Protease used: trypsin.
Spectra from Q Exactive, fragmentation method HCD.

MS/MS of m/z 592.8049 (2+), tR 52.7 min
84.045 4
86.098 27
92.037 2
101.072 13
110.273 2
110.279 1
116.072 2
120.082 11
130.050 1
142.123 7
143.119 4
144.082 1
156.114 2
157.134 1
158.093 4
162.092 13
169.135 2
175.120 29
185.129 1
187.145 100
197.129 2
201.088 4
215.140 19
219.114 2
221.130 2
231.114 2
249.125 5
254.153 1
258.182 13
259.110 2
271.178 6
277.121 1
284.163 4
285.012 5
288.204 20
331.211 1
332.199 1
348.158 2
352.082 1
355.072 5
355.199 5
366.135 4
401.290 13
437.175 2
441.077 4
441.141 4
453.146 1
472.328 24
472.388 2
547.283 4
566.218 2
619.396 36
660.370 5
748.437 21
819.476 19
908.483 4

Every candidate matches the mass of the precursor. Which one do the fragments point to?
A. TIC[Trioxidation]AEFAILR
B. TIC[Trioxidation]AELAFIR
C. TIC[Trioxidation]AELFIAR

Choose A, TIC[Trioxidation]AEFAILR.

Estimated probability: 90%
Identified fragments:
187.145,a2
619.396,y5
175.120,y1
86.098,immonium L/I
472.328,y4
748.437,y6
288.204,y2
819.476,y7
215.140,b2
401.290,y3
120.082,immonium F
271.178,y2-NH3
249.125,EF-CO internal
84.045,immonium E-H2O
366.135,b3
158.093,y1-NH3
201.088,AE internal
437.175,b4
259.110,EF-H2O internal
197.129,b2-H2O
348.158,AEF internal
219.114,FA internal
566.218,b5
277.121,EF internal
352.082,C[Trioxidation]AE internal
332.199,FAI internal
157.134,AI-CO internal
185.129,AI internal